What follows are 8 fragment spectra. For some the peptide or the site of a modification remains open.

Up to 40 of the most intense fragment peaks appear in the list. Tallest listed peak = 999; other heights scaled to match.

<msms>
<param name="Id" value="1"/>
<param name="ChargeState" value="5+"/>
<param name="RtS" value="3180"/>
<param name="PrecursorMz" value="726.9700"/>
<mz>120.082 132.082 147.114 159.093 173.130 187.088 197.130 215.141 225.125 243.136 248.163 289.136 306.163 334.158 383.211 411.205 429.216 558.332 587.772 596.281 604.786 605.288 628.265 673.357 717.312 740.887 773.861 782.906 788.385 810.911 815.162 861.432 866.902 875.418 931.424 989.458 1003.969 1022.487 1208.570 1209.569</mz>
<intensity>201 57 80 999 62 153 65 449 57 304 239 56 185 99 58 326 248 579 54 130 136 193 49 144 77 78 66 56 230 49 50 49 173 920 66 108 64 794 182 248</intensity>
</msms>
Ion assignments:
imm(F)	120.082
y1+	147.114
imm(W)	159.093
int EL-CO	215.141
int EL-H2O	225.125
int EL	243.136
y2+	248.163
int WF-CO	306.163
int WF	334.158
int ELW-H2O	411.205
int ELW	429.216
y5+	558.332
y10-NH3++	596.281
y10++	604.786
y10++ M+1	605.288
y6+	673.357
y7+	788.385
y8+	875.418
y9+	1022.487
y10+	1208.570
y10+ M+1	1209.569
Proposed peptides: {"VLIVSEDPELPYM(ox)RPPLSKELWFSDDPNVTK": "90%"}
Elemental formula: C166H256N38O51S
Intensity explained: 83%
Measured neutral mass: 3629.814 Da

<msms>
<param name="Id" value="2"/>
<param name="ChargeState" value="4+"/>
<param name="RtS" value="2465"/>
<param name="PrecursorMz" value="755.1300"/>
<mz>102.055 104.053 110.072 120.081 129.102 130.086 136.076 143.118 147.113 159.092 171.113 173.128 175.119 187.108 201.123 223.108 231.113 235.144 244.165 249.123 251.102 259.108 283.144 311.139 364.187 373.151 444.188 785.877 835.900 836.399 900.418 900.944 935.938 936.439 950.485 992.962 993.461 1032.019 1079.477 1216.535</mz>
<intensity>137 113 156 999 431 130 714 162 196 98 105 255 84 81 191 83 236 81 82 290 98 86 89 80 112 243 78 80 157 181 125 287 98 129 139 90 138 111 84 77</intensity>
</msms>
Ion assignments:
imm(E)	102.055
imm(M)	104.053
imm(H)	110.072
imm(Y)	136.076
y1+	175.119
int SLY	364.187
y17++	900.944
y18++	950.485
y19++	1032.019
y10+	1079.477
y11+	1216.535
Proposed peptides: {"(ac)-AEDLVGKSLYVSATVILHSGSDMVQAER": "60%"}
Measured neutral mass: 3016.491 Da

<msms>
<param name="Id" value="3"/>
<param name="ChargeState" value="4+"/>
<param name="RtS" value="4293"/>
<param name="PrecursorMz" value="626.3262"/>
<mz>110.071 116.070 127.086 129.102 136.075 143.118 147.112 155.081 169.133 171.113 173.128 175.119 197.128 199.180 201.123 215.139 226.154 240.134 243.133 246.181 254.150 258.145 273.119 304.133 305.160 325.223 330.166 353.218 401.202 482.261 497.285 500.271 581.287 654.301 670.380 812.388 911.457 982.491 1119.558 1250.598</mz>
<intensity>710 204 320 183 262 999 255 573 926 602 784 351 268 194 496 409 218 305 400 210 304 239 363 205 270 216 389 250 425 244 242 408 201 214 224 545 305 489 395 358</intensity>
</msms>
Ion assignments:
imm(H)	110.071
int GP-CO	127.086
y1-H2O+	129.102
a2+	143.118
y1+	147.112
int GP	155.081
int PV-CO	169.133
b2+	171.113
int SI-CO	173.128
int PV	197.128
int SI	201.123
int IE-CO	215.139
b3-H2O+	240.134
int IE	243.133
y2+	246.181
int GPV	254.150
b3+	258.145
int SGQ	273.119
int SIE	330.166
b4-H2O+	353.218
int ASIE	401.202
b5-H2O+	482.261
y5+	497.285
b5+	500.271
b7+	670.380
y8+	812.388
y9+	911.457
y10+	982.491
y11+	1119.558
y12+	1250.598
Proposed peptides: {"VASIEIGPVSGQIMHAVGEEGGHVK isolated at M+1": "90%"}
Elemental formula: C108H177N31O35S
Intensity explained: 84%
Measured neutral mass: 2501.276 Da (M+1 peak)

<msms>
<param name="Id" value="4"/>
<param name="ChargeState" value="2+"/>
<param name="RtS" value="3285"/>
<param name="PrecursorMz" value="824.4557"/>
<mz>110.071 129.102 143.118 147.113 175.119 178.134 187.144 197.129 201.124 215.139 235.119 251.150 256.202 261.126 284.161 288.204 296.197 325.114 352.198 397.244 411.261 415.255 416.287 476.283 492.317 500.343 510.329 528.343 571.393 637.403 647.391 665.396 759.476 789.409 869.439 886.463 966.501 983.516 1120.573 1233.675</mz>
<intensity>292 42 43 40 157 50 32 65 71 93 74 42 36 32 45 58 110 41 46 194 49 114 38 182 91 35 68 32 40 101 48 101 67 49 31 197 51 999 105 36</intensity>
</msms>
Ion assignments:
imm(H)	110.071
y1+	175.119
a2+	187.144
b2-H2O+	197.129
int TV	201.124
b2+	215.139
int HP	235.119
int LH	251.150
y2+	288.204
b3-H2O+	296.197
int TLH	352.198
b4-H2O+	397.244
b4+	415.255
y4+	476.283
a5+	500.343
b5-H2O+	510.329
b5+	528.343
a6+	637.403
b6-H2O+	647.391
b6+	665.396
y7+	789.409
y8-NH3+	869.439
y8+	886.463
y9+	983.516
y10+	1120.573
Proposed peptides: {"LTVTLHPPPTDSTLR": "99%"}
Elemental formula: C73H122N20O23
Intensity explained: 82%
Measured neutral mass: 1646.897 Da

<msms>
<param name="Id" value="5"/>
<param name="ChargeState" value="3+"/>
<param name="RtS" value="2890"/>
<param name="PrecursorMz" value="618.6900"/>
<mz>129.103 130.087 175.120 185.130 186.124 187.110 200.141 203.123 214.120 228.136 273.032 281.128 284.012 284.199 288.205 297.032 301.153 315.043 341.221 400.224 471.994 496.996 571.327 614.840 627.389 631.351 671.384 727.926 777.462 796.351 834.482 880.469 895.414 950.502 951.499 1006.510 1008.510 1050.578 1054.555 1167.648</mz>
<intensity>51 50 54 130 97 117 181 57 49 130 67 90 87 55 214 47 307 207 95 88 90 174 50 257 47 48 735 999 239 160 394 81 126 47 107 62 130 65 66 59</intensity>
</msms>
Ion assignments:
y1+	175.120
b2+	186.124
y2+	288.205
b3+	301.153
b4+	400.224
y10++	571.327
y11++	614.840
y5+	627.389
y12++	671.384
y13++	727.926
y14++	777.462
b11-NH3+	1054.555
Proposed peptides: {"GKN(deam)VIISSAAERPLEIR": "98%"}
Elemental formula: C80H140N24O26
Intensity explained: 52%
Measured neutral mass: 1853.048 Da

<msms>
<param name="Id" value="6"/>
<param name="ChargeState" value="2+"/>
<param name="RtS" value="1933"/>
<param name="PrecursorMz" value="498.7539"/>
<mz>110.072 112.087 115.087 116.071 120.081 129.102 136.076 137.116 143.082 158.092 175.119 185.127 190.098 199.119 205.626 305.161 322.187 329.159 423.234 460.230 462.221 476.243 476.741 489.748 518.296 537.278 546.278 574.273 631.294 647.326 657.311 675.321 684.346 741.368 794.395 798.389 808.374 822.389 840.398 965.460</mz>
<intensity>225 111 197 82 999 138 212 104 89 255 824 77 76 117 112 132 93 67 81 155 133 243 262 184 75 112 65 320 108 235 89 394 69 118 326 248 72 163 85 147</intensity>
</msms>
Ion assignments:
imm(R-NH3)	112.087
imm(F)	120.081
y1-NH3+	158.092
y1+	175.119
b1+	199.119
y2-NH3+	305.161
y2+	322.187
b6-H2O++	329.159
y3+	423.234
b4+	460.230
precursor-H2O++	489.748
y4+	537.278
a5+	546.278
b5+	574.273
a6+	647.326
b6-H2O+	657.311
b6+	675.321
y5+	684.346
y6+	741.368
a7+	794.395
y7+	798.389
b7+	822.389
Proposed peptides: {"(ac)-RGGFNTFR": "99%"}
Elemental formula: C44H65N15O12
Intensity explained: 68%
Measured neutral mass: 995.493 Da

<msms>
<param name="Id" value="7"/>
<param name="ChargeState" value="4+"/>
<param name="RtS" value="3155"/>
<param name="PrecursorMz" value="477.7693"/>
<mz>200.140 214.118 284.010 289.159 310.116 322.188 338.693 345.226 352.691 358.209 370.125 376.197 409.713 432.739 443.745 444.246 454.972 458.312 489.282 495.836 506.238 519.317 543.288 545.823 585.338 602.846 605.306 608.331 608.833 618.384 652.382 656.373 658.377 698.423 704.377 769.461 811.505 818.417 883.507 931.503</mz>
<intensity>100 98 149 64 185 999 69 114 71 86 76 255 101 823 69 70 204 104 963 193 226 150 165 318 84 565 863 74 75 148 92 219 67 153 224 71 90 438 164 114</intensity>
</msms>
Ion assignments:
int VN	214.118
b3+	310.116
y2+	322.188
b7++	352.691
y6++	376.197
b8++	409.713
y7++	432.739
y8++	489.282
b5+	506.238
y9++	545.823
y10++	602.846
b6+	605.306
y11++	652.382
b7+	704.377
b8+	818.417
b9+	931.503
Proposed peptides: {"DGHPVVVNILIGRTDFR": "99%"}
Elemental formula: C85H138N26O24
Intensity explained: 70%
Measured neutral mass: 1907.048 Da

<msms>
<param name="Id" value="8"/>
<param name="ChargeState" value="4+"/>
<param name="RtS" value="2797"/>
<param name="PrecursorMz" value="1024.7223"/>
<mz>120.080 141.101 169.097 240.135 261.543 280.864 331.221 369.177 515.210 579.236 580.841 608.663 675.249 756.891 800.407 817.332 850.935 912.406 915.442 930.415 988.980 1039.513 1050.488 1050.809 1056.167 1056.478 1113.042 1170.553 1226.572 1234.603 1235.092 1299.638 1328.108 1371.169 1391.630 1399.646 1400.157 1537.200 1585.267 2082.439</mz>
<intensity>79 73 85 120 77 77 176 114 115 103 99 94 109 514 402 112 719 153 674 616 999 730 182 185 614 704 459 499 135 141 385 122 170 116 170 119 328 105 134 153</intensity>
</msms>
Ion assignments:
imm(F)	120.080
int PA-CO	141.101
int PA	169.097
int PAA	240.135
y2+	331.221
int PAAE	369.177
b6+	515.210
y14++	756.891
y15++	800.407
b9+	817.332
y16++	850.935
b10-H2O+	912.406
y17++	915.442
b10+	930.415
y18++	988.980
y19++	1039.513
y30+++	1056.167
y20++	1113.042
y21++	1170.553
y22++	1234.603
y26++	1399.646
y26++ M+1	1400.157
Proposed peptides: {"AAEDGASSQLPAAEGSGEQDFTFETSGENTAVVAVEPDRR": "90%"}
Elemental formula: C170H263N49O69
Intensity explained: 72%
Measured neutral mass: 4094.860 Da

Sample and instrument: organism=Homo sapiens. The enzyme used for digestion was trypsin. Fragmentation: HCD.